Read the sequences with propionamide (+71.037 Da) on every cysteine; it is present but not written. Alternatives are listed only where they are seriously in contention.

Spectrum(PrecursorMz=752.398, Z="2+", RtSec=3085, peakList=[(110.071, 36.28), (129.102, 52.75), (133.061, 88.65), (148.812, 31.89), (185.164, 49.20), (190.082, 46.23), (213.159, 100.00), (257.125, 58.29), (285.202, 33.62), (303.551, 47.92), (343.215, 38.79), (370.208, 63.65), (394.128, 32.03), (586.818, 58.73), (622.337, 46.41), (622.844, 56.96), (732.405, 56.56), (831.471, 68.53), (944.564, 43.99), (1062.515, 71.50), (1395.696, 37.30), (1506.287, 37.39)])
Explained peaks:
| m/z | ion |
|---|---|
| 213.159 | b2 |
| 133.061 | y1 |
| 831.471 | b8 |
| 586.818 | b11++ |
| 257.125 | NAA internal |
| 622.844 | b12++ 13C |
| 732.405 | b7 |
| 185.164 | a2 |
| 622.337 | b12++ |
| 190.082 | y2 |
| 944.564 | b9 |
| 110.071 | immonium H |
Top candidate: VIGHPDIVINNAAGN
Posterior probability: 99%
PTMs: none
Calculated mass: 1502.7841 Da
Share of listed intensity explained: 61%
Bonds covered: 8 of 14
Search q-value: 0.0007
Species: Bos taurus
Precursor neutral mass: 1502.781 Da
Termini: one end was not made by the enzyme

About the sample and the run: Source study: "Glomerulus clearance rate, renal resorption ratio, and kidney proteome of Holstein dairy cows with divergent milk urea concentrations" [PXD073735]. The biological source of the sample is Bos taurus. Sample details: strain: German Holstein; material: kidney cortex and medulla; medium: total mixed ration, 15% crude protein. Proteins were proteolysed with trypsin. Run on Q Exactive HF.